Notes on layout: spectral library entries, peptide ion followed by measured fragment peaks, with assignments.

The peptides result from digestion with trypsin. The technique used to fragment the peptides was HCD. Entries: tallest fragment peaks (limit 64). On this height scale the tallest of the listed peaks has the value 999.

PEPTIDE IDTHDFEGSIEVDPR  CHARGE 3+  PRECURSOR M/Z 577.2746
147.112: 37
173.129: 27
175.119: 107 y1
183.113: 34
185.165: 116
186.088: 23
187.107: 14
191.117: 29
200.103: 38
201.123: 13 a2
213.160: 60
215.138: 26 int. IE-CO
233.165: 34
243.133: 31 int. IE
244.093: 22
249.123: 37 int. FE-CO
254.160: 14 y2-H2O
255.145: 40 y2-NH3
271.176: 25
272.171: 999 y2
277.117: 13 int. FE
337.641: 13
354.142: 29 int. DTH
355.069: 14
418.269: 24
469.171: 29 int. DTHD
486.270: 49 y4
493.246: 13
535.251: 29
565.304: 27
582.249: 76 b5
615.308: 172 y5
674.275: 25
678.388: 45
701.330: 15
710.371: 22 y6-H2O
715.386: 14
726.313: 25
728.398: 43 y6
729.313: 59 b6
745.293: 27
756.297: 26
761.423: 14
777.334: 18
781.408: 25
787.395: 46
787.912: 29
825.419: 30
832.464: 40
841.346: 30
852.431: 14
854.560: 61
858.368: 52 b7
871.329: 33
875.406: 15
876.413: 46
902.450: 32
915.388: 55 b8
940.403: 59
974.424: 14 a9
984.402: 146 b9-H2O
1002.409: 91 b9
1003.427: 31
1120.648: 29
Estimated probability: 99%

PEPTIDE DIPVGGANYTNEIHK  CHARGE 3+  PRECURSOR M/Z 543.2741
141.101: 58
147.113: 135 y1
156.076: 26
156.101: 67
169.133: 544 int. PV-CO
180.101: 49
183.112: 51
186.087: 63 int. AN
197.128: 201 int. PV
201.123: 999 a2
229.117: 89 b2
244.092: 19 int. NE
251.149: 20 int. IH
254.149: 52 int. PVG
266.161: 103 y2-H2O
284.172: 268 y2
294.181: 22
300.130: 25 int. GGAN
311.171: 59 int. PVGG
342.163: 24
354.215: 45
357.177: 20 int. NEI
382.211: 94 int. PVGGA
397.257: 80 y3
450.268: 19
451.231: 27
461.236: 24
461.565: 26
467.239: 66 y13 3+
467.573: 71 y13 3+ M+1
479.224: 112
494.234: 23 int. NEIH
496.252: 187 int. PVGGAN
509.752: 24 y8 2+
526.300: 76 y4
539.332: 41
593.781: 65 y11-NH3 2+
595.287: 28
602.287: 87 y11 2+
623.315: 59 y5-NH3
629.327: 47
640.339: 217 y5
651.824: 53 y12 2+
652.330: 65 y12 2+ M+1
659.316: 64
700.356: 67 y13 2+
700.855: 95 y13 2+ M+1
723.388: 24 y6-H2O
724.369: 24 b8
741.388: 266 y6
762.474: 45
874.400: 20
886.443: 19 y7-H2O
903.401: 19
904.454: 105 y7
1003.454: 24
1018.493: 75 y8
1019.495: 75 y8 M+1
1057.458: 28
1059.464: 19
1089.530: 27 y9
1186.562: 28 y11-NH3
1203.573: 215 y11
1302.629: 50 y12
Estimated probability: 99%

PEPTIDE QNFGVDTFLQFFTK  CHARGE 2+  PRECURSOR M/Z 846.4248
147.113: 168 y1
181.061: 195
197.103: 94
198.087: 290
205.097: 86 int. FG
209.055: 86
225.098: 421 b2-H2O
226.082: 456 b2-NH3
230.149: 109 y2-H2O
242.149: 100 int. LQ
243.109: 559 b2
248.160: 405 y2
249.123: 106 int. TF
328.128: 97
345.155: 206
346.136: 128
356.125: 91
364.150: 119 int. DTF
372.167: 92 b3-H2O
373.149: 563 b3-NH3
385.151: 115
389.219: 132 int. FLQ
390.177: 197 b3
395.229: 432 y3
402.178: 93
413.146: 111
419.193: 73 int. FGVD
423.204: 72 int. QFF
429.187: 144 b4-H2O
430.172: 797 b4-NH3
447.200: 87 b4
477.233: 120 int. DTFL
484.219: 109
500.261: 105
501.245: 201
502.241: 97
528.254: 113 b5-H2O
529.243: 177 b5-NH3
542.297: 687 y4
605.293: 109
643.280: 171 b6-H2O
652.341: 114 y5-H2O
653.327: 166 y5-NH3
670.356: 400 y5
727.306: 76
745.319: 100 b7-NH3
752.360: 102
783.437: 341 y6
837.420: 257 p-H2O 2+
837.922: 415 p-H2O 2+ M+1
891.399: 139 b8-H2O
908.449: 73
930.505: 349 y7
1004.480: 100 b9-H2O
1031.558: 355 y8
1128.559: 135
1129.574: 139
1132.550: 181 b10-H2O
1146.582: 999 y9
1245.643: 181 y10
1279.603: 100 b11-H2O
1284.663: 72 y11-H2O
1302.671: 499 y11
1449.741: 305 y12
Estimated probability: 99%

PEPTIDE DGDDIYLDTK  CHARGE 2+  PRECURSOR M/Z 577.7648
145.061: 309 a2
147.112: 358 y1
157.097: 60
173.056: 545 b2
173.129: 56
175.118: 74
180.063: 99
187.107: 89
189.086: 55 int. DT-CO
191.117: 68
197.128: 58
198.087: 180
199.180: 96
201.123: 233 int. DI-CO
208.097: 54
216.098: 71
217.081: 189 int. DT
223.108: 76
225.123: 195
229.118: 155 int. DI
230.150: 189 y2-H2O
231.062: 59 int. DD
233.165: 70
242.150: 494
248.161: 821 y2
268.127: 53
270.071: 165 b3-H2O
277.155: 82 int. IY
288.082: 470 b3
294.149: 66
344.146: 72 int. DDI
345.177: 59 y3-H2O
355.070: 72
358.136: 65
363.187: 393 y3
376.193: 90
385.100: 181 b4-H2O
389.215: 480
392.183: 188 int. DIY
403.109: 568 b4
406.182: 55
470.189: 99
471.175: 84
476.271: 539 y4
488.198: 72
493.229: 58 int. YLDT
504.240: 512
505.253: 62
565.312: 93
639.333: 999 y5
640.432: 63
667.304: 575
691.291: 75
720.378: 97
752.420: 318 y6
766.377: 194
867.446: 253 y7
909.100: 52
913.440: 458
934.493: 65
982.468: 56 y8
984.492: 77
1025.453: 60
1049.479: 64
Estimated probability: 99%